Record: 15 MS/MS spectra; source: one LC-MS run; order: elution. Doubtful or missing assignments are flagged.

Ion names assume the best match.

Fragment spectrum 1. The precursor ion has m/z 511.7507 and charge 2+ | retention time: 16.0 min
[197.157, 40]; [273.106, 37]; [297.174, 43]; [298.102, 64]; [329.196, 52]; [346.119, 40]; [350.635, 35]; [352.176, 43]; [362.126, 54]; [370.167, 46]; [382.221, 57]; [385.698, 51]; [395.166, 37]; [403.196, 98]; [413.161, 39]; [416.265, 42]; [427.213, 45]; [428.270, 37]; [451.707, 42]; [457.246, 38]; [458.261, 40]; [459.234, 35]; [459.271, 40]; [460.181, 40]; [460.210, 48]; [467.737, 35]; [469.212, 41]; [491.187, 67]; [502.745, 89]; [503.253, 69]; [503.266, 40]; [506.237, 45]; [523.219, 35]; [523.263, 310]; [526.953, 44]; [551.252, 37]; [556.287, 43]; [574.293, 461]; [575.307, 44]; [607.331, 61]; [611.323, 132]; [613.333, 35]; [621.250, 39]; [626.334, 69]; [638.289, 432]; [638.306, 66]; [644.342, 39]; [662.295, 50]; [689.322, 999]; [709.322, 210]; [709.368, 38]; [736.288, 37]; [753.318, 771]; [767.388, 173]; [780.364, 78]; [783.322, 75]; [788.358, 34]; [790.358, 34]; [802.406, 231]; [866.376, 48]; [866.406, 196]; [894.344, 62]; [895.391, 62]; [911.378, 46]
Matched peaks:
y6	638.289
y7 +D	753.318
y8 +I	866.406
y6-CH4SO	574.293
y7-CH4SO	689.322
y7-NH3	736.288
y8-CH4SO	802.406
p-H2O^2	502.745
Peptide candidates:
* [Carbamidomethyl]-VIDGATM[Oxidation]SR	low

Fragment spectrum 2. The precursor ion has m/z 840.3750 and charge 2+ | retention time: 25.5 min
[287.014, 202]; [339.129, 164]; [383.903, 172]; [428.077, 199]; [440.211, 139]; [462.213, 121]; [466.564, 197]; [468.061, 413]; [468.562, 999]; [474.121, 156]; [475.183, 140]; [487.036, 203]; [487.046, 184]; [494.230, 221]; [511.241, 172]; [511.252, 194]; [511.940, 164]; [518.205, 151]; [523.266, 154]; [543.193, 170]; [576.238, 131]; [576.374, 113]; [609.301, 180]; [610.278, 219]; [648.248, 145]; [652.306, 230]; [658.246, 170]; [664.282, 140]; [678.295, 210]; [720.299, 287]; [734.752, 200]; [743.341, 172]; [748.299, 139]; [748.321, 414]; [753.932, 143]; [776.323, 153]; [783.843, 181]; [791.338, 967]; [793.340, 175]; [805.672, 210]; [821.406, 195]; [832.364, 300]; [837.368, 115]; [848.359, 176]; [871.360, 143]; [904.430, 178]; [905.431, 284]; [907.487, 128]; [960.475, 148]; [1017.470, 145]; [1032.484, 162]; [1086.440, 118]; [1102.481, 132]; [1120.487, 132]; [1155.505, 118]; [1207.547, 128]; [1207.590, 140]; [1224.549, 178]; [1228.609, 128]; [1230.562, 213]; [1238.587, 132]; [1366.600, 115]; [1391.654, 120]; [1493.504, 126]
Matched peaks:
y3 +E[Carbamidomethyl]EK	462.213
y5 +EE	720.299
y6 +A	791.338
y7 +L	904.430
y8 +Q	1032.484
y11 +C[Carbamidomethyl]SS	1366.600
y12^2 +E	748.321
y13^2 +A	783.843
b7	776.323
y9-NH3	1102.481
Peptide candidates:
* IAEC[Carbamidomethyl]SSQLAEEE[Carbamidomethyl]EK	very low
* IAEC[Carbamidomethyl]SSQLAEEEE[Carbamidomethyl]K	very low
* IAEC[Carbamidomethyl]SSQLAE[Carbamidomethyl]EEEK	very low
* IAEC[Carbamidomethyl]SSQLAEE[Carbamidomethyl]EEK	very low

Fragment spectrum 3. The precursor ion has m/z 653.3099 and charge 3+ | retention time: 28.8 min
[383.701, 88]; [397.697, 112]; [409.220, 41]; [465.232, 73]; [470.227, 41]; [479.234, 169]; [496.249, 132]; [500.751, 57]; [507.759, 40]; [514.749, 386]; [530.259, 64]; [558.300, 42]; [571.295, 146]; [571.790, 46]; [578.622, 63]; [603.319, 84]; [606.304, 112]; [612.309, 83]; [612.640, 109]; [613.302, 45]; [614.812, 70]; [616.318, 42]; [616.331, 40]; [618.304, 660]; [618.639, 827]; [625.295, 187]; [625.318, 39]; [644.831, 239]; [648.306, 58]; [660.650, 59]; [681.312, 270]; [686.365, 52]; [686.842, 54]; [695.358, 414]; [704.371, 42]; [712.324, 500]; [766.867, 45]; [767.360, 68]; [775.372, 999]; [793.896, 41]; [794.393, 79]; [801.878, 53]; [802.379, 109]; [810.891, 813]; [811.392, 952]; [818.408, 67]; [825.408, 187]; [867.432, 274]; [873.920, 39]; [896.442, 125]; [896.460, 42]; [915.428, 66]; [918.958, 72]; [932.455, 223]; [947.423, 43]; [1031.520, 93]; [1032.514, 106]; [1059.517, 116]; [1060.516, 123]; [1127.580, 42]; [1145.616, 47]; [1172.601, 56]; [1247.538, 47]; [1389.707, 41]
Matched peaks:
y3 +AYR	409.220
y4 +S	496.249
y5 +E	625.295
y6 +S	712.324
y7 +I	825.408
y8 +A	896.442
y9 +Y	1059.517
y9^2	530.259
y10 +I	1172.601
b13^2	775.372
b14^2 +A	810.891
y4-NH3	479.234
y12-NH3	1389.707
y15-NH3^2	873.920
b10-H2O^2	614.812
b14-H2O^2	801.878
b14^2 isotope	811.392
y9 isotope	1060.516
Peptide candidates:
* [Carbamidomethyl]-HEMPPHIYAISESAYR	very low
* HEMPPH[Carbamidomethyl]IYAISESAYR	very low
* H[Carbamidomethyl]EMPPHIYAISESAYR	very low
* HEM[Carbamidomethyl]PPHIYAISESAYR	very low

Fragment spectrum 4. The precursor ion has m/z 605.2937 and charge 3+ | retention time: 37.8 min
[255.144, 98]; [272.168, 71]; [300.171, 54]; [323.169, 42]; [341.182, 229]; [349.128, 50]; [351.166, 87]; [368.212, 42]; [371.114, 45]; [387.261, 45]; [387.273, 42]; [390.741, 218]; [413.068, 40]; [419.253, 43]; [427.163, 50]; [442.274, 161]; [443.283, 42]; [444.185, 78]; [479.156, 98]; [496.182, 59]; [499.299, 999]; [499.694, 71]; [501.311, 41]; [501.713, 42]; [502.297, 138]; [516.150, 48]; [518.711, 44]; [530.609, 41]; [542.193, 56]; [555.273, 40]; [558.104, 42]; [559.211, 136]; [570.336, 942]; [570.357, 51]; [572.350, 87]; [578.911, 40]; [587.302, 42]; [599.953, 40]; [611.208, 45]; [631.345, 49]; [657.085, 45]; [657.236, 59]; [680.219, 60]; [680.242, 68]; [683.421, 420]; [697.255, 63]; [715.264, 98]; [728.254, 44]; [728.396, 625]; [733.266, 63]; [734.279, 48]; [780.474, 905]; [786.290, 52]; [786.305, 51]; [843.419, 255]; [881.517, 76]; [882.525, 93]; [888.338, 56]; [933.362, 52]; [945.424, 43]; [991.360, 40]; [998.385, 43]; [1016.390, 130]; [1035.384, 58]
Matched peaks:
y2 +PR	272.168
y4 +GL	442.274
y5 +G	499.299
y6 +A	570.336
y7 +L	683.421
y8 +P	780.474
y8^2	390.741
y9 +T	881.517
b5	444.185
b6 +D	559.211
b8 +SS	733.266
b10 +AE	933.362
y2-NH3	255.144
b5-NH3	427.163
b6-NH3	542.193
b8-H2O	715.264
b9-H2O	786.305
b11-H2O	1016.390
Peptide candidates:
* [Carbamidomethyl]-GGGSQDSSAETPLAGGLPR	low

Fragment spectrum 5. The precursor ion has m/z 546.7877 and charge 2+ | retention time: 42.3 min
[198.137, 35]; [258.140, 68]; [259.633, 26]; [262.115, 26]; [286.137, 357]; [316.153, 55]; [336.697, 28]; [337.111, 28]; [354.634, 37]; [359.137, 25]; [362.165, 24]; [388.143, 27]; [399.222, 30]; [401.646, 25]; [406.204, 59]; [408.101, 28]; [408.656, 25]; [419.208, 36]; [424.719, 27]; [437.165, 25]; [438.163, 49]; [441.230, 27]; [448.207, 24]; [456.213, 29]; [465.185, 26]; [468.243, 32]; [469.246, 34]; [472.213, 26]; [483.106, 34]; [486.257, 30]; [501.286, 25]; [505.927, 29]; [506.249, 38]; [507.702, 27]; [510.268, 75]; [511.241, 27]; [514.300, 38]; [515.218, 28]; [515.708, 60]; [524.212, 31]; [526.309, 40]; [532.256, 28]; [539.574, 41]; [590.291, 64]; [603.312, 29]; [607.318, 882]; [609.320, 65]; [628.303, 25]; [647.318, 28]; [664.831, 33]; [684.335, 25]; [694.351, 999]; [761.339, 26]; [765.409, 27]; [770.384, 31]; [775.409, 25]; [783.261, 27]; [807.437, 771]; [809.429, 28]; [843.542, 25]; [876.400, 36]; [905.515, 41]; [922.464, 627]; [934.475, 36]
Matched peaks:
y4	510.268
y5 +P	607.318
y6 +S	694.351
y7 +I	807.437
y8 +D	922.464
b2 +[Carbamidomethyl]-ID	286.137
b3 +I	399.222
b4 +S	486.257
y3-NH3	406.204
y5-NH3	590.291
b4-H2O	468.243
internal-DIS	316.153
Peptide candidates:
* [Carbamidomethyl]-IDISPSTFR	fairly high

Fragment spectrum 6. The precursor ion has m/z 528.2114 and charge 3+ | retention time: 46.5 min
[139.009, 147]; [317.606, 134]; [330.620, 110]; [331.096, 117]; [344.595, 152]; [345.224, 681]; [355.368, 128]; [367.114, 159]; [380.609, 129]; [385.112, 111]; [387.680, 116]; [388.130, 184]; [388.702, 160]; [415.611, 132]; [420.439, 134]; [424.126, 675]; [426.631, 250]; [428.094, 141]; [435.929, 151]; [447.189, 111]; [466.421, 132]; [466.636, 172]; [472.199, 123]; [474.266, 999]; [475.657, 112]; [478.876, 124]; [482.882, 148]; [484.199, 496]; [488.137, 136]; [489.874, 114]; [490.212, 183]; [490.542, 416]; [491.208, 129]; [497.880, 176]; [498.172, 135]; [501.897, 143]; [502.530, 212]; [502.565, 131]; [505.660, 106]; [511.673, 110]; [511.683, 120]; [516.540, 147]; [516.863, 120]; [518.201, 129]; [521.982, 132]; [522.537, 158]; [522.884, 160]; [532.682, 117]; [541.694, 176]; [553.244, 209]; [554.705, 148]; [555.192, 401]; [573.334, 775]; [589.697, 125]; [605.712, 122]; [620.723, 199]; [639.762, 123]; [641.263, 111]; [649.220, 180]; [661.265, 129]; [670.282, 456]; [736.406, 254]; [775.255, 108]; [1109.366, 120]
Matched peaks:
y3 +GLR	345.224
y4 +E	474.266
y5 +V	573.334
y6 +Y	736.406
y11^2	670.282
y11^3	447.189
y12^3 +Q	489.874
b9	1109.366
y11-H2O^2	661.265
p-NH3^3	522.537
y12^3 isotope	490.212
Peptide candidates:
* DQGTYEDYVEGLR + a calcium ion in place of two protons (+37.947 Da) (site open)	low

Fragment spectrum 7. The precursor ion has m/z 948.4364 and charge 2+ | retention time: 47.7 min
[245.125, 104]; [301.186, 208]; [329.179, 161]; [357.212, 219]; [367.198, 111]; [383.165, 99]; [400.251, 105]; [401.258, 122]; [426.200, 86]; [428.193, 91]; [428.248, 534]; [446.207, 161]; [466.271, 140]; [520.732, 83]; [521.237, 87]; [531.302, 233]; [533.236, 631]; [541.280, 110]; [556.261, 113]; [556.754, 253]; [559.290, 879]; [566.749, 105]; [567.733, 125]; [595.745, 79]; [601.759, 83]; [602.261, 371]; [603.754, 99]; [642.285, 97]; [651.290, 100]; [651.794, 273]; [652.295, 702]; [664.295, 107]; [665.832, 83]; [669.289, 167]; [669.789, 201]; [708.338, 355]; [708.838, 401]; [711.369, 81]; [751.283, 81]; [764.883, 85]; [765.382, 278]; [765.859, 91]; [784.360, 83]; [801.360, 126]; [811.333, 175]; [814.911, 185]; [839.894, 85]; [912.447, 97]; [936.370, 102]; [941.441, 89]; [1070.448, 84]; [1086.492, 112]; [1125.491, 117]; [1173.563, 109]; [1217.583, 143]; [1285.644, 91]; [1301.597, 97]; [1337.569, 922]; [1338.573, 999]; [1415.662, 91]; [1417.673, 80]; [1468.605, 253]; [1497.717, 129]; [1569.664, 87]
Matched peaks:
y4	533.236
y6 +YD	811.333
y10	1125.491
y12 +PD	1337.569
y12^2	669.289
y13 +M	1468.605
b4	329.179
b5 +V	428.248
b6 +M	559.290
b6-H2O	541.280
a4	301.186
internal-SGIV	357.212
y12^2 isotope	669.789
y12 isotope	1338.573
Peptide candidates:
* ASGIVMPDGSGIYDPC[Carbamidomethyl]EK	fairly high

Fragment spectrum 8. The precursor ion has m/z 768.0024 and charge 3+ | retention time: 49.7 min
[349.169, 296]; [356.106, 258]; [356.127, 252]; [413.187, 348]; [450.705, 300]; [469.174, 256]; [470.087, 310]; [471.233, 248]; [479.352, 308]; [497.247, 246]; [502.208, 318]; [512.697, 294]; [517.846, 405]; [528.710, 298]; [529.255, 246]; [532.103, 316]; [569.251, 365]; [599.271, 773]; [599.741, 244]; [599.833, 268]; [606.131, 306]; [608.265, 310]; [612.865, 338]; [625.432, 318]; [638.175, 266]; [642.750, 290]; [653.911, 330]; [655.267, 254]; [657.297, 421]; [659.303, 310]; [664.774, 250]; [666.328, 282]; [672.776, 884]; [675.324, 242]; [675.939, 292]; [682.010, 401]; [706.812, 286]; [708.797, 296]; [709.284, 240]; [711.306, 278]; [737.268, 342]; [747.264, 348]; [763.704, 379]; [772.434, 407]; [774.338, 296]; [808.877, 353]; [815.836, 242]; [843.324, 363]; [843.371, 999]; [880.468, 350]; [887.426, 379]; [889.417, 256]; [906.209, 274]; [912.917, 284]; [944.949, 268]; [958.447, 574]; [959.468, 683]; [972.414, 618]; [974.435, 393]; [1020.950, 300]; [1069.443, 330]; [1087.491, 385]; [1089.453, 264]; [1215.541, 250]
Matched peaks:
y3 +SDK	349.169
y5 +YF	659.303
y6 +D	774.338
y7 +L	887.426
y8 +A	958.447
y9 +E	1087.491
y10 +Q	1215.541
b4	471.233
b6 +GE	657.297
b7 +W	843.371
b8 +E	972.414
b10^2 +DQ	608.265
b11^2 +E	672.776
b17^2	1020.950
y10-H2O^2	599.271
b7-H2O^2	413.187
b9-H2O	1069.443
b10-NH3^2	599.741
Peptide candidates:
* [Carbamidomethyl]-GRAEGEWEDQEALDYFSDK	low
* GRAE[Carbamidomethyl]GEWEDQEALDYFSDK	very low
* GRAEGE[Carbamidomethyl]WEDQEALDYFSDK	very low

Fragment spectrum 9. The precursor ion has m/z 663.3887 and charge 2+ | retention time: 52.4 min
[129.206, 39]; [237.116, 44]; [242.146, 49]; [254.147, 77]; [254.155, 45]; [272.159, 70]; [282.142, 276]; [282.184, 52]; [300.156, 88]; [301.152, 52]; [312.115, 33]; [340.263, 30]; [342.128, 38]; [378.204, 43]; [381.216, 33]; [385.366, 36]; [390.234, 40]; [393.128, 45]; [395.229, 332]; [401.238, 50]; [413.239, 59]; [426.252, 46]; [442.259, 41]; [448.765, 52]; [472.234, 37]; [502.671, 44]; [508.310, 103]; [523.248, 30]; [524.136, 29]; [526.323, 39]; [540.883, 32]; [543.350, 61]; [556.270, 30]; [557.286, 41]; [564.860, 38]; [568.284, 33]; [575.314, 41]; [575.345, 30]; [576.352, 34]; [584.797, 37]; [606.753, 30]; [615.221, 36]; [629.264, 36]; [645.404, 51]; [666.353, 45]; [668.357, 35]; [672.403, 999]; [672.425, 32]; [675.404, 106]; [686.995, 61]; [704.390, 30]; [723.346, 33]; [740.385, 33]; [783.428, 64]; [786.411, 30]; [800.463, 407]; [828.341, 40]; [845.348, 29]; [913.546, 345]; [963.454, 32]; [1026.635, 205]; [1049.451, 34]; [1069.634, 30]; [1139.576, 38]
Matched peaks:
y6	672.403
y7 +Q	800.463
y8 +L	913.546
y9 +L	1026.635
b2 +[Carbamidomethyl]-EL	300.156
b3 +L	413.239
b4 +L	526.323
y7-NH3	783.428
y8-NH3^2	448.765
b2-H2O	282.142
b3-H2O	395.229
b4-H2O	508.310
a2	272.159
internal-VTIS	401.238
Peptide candidates:
* [Carbamidomethyl]-ELLLQPVTISR	very low
* E[Carbamidomethyl]LLLQPVTISR	very low

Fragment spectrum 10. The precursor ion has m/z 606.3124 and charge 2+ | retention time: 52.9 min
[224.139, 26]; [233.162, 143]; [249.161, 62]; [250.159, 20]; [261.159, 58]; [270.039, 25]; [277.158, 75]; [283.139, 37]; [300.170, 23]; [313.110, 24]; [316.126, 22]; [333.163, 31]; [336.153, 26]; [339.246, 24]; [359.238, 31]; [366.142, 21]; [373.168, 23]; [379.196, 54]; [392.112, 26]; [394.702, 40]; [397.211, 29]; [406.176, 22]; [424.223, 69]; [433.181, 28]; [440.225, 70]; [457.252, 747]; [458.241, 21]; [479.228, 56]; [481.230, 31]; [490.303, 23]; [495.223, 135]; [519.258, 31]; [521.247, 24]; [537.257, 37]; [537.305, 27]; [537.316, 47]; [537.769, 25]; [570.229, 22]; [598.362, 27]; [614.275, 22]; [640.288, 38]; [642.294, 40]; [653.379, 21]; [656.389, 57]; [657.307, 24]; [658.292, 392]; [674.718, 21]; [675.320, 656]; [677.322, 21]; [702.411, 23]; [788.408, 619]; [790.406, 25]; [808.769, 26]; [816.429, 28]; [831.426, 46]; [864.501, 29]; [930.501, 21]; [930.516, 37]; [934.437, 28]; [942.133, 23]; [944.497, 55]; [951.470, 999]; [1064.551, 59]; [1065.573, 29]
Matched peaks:
y4	457.252
y5 +W[Dioxidation]	675.320
y6 +I	788.408
y6^2	394.702
y7 +Y	951.470
y8 +L	1064.551
b2 +FL	261.159
b3 +Y	424.223
b4 +I	537.305
y4-NH3	440.225
y5-NH3	658.292
y7-NH3	934.437
a2	233.162
internal-PNA	283.139
internal-W[Dioxidation]P	316.126
internal-YIW[Dioxidation]	495.223
Peptide candidates:
* FLYIW[Dioxidation]PNAR	fairly high

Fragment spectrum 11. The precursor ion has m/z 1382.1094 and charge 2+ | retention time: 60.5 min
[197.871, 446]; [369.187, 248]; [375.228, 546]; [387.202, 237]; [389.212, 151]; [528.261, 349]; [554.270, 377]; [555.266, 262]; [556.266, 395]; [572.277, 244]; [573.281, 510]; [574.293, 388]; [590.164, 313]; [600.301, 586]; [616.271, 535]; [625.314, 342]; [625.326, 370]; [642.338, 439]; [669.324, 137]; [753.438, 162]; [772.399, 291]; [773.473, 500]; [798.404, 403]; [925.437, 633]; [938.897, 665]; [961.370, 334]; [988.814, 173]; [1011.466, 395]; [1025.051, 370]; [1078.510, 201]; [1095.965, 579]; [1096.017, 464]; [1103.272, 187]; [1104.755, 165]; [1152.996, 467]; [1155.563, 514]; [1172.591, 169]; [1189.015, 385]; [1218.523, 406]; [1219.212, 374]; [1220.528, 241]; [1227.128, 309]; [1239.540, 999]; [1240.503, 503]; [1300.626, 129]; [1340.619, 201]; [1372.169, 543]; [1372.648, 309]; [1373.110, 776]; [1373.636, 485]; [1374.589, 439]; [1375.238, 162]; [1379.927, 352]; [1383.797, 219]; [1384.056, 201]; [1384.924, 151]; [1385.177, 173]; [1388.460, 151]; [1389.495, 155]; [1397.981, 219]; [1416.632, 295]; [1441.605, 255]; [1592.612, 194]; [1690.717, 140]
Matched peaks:
y3 +TVR	375.228
y5 +SY	625.326
y6 +F	772.399
y10	1218.523
y14	1690.717
y18^2	1095.965
y19^2 +N	1152.996
b3 +VWT	387.202
b5 +AN	572.277
b6 +P	669.324
b8 +QQ	925.437
b11 +FVE	1300.626
b3-H2O	369.187
b5-H2O	554.270
b5-NH3	555.266
p-NH3^2	1373.110
b5-NH3 isotope	556.266
b5 isotope	573.281
Peptide candidates:
* VWTANPQQFVEDEDDDTFSYTVR as its M+1 isotope	fairly high

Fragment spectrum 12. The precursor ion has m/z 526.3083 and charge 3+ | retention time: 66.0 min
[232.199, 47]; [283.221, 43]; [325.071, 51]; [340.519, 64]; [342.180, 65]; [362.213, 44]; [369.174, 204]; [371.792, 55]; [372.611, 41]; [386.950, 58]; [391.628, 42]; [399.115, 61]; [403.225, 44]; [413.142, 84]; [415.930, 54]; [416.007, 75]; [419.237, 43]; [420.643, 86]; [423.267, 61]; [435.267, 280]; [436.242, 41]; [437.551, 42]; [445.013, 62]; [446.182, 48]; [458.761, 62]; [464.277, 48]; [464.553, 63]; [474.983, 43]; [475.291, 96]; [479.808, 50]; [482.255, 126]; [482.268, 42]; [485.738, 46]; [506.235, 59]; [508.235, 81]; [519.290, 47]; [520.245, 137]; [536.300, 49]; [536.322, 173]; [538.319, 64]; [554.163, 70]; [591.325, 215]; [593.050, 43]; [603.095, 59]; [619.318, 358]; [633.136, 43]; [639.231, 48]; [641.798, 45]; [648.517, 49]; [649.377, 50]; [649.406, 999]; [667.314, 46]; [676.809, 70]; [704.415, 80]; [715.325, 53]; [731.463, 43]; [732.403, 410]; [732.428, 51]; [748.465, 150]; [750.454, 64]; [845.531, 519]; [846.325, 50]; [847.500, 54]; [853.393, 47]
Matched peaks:
y3 +FLR	435.267
y4 +T	536.322
y5 +L	649.406
y6 +V	748.465
y7 +P	845.531
y7^2	423.267
y8^2 +I	479.808
y13^2	732.428
b5	520.245
b6 +V	619.318
b7 +I	732.403
y4-NH3	519.290
a6	591.325
a7	704.415
internal-LTFL	475.291
Peptide candidates:
* IHPDGVIPVLTFLR	high

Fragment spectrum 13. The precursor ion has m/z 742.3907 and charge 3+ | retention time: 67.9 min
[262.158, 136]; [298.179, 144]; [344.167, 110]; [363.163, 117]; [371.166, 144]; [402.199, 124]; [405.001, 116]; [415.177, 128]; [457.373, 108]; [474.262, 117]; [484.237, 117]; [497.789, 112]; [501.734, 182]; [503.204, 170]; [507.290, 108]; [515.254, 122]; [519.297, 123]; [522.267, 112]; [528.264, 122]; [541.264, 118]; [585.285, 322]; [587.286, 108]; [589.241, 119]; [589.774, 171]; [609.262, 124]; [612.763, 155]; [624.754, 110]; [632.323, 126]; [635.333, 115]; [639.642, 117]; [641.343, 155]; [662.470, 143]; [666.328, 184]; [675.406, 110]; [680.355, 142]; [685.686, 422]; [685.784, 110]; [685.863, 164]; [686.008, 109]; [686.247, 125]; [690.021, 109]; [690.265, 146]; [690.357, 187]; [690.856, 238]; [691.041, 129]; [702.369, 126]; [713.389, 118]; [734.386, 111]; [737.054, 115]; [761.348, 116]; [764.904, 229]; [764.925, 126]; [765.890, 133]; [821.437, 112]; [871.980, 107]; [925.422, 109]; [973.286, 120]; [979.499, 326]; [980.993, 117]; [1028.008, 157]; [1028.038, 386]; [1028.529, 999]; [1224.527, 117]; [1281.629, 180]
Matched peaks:
y5	675.406
y10	1281.629
y11^2 +V	690.856
y16^2	979.499
y17^2 +P	1028.038
y17^3	685.686
b4	484.237
b5 +T	585.285
y10-H2O^2	632.323
b6-H2O	680.355
Peptide candidates:
* [Carbamidomethyl]-LPSETIFVGC[Carbamidomethyl]EFLHHLLR	low

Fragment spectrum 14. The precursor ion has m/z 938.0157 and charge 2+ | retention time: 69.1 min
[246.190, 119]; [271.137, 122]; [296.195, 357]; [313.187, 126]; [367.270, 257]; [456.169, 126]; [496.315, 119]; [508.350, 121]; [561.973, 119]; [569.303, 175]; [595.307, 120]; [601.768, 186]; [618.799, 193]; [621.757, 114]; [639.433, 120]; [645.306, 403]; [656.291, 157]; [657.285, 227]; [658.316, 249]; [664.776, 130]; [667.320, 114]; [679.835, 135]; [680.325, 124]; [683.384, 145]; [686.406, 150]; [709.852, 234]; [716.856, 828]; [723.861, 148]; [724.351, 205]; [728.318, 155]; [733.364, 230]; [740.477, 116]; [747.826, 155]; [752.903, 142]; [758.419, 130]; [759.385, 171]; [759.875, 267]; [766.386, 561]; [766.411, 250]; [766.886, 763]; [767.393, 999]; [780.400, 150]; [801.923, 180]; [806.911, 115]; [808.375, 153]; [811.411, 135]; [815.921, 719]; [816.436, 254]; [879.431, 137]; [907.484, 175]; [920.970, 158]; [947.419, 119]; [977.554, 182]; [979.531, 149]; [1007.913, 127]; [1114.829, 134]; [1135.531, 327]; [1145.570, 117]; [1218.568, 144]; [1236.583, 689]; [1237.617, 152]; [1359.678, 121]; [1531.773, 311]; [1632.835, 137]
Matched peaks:
y6	639.433
b6	724.351
b9 +PQW	1135.531
b10 +T	1236.583
b10^2	618.799
b11^2 +P	667.320
b12^2 +V	716.856
b13 +V	1531.773
b13^2	766.386
b14^2 +V	815.921
y13-H2O^2	780.400
b10-H2O	1218.568
b11-H2O^2	658.316
b14-H2O^2	806.911
internal-PVV	296.195
internal-PVVVI	508.350
b13^2 isotope	766.886
b13^2 2nd isotope	767.393
Peptide candidates:
* LALC[Carbamidomethyl]EHPQWTPVVVIL	fairly high

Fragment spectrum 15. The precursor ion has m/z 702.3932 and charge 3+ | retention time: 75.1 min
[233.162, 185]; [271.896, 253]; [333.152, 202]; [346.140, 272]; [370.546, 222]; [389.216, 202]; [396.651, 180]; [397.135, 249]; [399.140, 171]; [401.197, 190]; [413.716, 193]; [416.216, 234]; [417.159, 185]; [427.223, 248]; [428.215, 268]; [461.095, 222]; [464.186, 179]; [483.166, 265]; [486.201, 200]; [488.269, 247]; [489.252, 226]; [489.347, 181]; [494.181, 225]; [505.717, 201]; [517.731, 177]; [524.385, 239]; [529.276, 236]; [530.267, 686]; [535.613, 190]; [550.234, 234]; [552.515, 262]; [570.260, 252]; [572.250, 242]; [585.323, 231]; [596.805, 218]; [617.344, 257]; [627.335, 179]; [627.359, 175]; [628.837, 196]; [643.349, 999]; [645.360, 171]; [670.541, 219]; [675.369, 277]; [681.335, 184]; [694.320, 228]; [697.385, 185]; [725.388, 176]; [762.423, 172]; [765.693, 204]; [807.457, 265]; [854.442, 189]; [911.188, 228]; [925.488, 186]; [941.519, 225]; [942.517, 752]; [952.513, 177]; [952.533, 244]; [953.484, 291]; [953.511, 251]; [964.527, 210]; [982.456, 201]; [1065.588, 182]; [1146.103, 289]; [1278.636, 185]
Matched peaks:
y5	530.267
y6 +I	643.349
y9 +NAI	941.519
b4	401.197
b7 +NPL	725.388
b9 +QV	952.513
b10 +L	1065.588
a7	697.385
Peptide candidates:
* LTGENPLQVLVNAIINSGPR	fairly high

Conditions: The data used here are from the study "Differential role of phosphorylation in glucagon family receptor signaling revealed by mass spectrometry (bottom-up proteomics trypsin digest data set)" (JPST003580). Sample from Homo sapiens. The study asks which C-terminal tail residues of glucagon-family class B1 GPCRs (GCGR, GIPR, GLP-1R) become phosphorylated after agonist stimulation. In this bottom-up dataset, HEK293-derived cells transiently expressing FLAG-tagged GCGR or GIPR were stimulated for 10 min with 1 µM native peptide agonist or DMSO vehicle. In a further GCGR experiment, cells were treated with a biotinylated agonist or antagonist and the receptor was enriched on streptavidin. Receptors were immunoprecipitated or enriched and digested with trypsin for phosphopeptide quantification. The sample: strain: FreeStyle 293-F; material: cells; treatment: glucagon (1-29); dose: 1 µM; time: 10 min. For digestion, trypsin was used.